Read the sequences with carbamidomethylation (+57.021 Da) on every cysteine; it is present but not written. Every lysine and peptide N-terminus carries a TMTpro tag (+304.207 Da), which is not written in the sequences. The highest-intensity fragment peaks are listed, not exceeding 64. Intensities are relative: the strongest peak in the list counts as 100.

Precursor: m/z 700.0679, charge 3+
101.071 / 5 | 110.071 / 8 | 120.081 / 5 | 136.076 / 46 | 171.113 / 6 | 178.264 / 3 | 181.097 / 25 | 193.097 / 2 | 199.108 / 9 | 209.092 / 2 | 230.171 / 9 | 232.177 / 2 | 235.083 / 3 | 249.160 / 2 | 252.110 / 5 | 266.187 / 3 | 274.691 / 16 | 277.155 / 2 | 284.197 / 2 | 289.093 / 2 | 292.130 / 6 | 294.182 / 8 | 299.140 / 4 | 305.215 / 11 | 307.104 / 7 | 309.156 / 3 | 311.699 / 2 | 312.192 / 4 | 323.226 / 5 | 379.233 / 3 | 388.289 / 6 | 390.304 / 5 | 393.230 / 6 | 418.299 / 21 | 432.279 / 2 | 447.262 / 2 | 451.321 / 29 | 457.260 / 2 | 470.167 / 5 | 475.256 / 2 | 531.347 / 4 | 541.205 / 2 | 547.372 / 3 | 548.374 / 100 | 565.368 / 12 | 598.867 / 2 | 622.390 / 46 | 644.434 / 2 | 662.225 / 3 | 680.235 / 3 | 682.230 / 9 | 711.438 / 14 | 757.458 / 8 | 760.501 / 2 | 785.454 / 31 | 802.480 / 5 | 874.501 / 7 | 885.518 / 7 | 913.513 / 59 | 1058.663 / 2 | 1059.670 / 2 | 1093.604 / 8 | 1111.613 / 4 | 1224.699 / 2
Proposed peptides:
1. LFGYQPTIYYPK (confidence 99%)
Modifications: only the fixed ones
Error: +1.1 ppm
Share of listed intensity explained: 80%
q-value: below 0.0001
Protein's organism: Mus musculus
Explained peaks: 101.071 Imm-Q, 120.081 Imm-F, 136.076 Imm-Y, 171.113 int. PT-CO, 181.097 int. PT-H2O, 199.108 int. PT, 249.160 int. IY-CO, 274.691 y2 2+, 277.155 int. IY, 292.130 int. YQ, 294.182 int. PTI-H2O, 305.215 intact tag, 312.192 int. PTI, 390.304 a1, 418.299 b1, 451.321 y1, 475.256 int. PTIY, 531.347 y2-NH3, 548.374 y2, 565.368 b2, 622.390 b3, 711.438 y3, 757.458 a4, 785.454 b4, 874.501 y4, 885.518 a5, 913.513 b5, 1093.604 b7-H2O, 1111.613 b7, 1224.699 b8

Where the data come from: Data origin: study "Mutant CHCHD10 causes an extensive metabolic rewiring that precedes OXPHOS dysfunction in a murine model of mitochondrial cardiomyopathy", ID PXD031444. Sample organism: Mus musculus. Sample details: material: heart. The protease here was trypsin. Setup: Orbitrap Fusion Lumos, HCD.